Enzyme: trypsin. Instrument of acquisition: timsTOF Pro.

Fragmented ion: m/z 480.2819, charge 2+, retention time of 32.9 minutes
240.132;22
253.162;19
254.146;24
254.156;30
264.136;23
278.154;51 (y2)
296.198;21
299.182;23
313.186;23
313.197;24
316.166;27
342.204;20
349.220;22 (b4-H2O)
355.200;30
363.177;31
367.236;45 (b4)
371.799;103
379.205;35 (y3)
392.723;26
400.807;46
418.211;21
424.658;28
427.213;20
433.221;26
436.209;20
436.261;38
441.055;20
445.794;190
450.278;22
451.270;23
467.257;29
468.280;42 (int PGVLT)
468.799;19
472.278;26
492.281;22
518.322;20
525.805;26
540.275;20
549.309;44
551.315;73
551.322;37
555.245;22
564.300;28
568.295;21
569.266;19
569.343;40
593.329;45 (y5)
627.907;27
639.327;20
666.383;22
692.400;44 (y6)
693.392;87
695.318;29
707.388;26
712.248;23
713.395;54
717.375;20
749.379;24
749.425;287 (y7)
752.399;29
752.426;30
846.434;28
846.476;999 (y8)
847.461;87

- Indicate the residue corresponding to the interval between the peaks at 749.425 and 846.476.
  Here the gap is 97.051, a match for proline (P) with its residue mass of 97.053.

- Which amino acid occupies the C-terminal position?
  Lysine, K.

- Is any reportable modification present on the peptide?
  Modifications to report: none.

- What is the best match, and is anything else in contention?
    IPGVLTTMK 0.98

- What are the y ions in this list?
  y2, y3, y5, y6, y7 and y8.

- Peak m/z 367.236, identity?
  m/z: 367.236 | Ion: b4 | Description: the first 4 residues (IPGV), charge 1+

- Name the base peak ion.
  Assignment for m/z 846.476: y8, i.e. the last 8 residues (PGVLTTMK), charge 1+.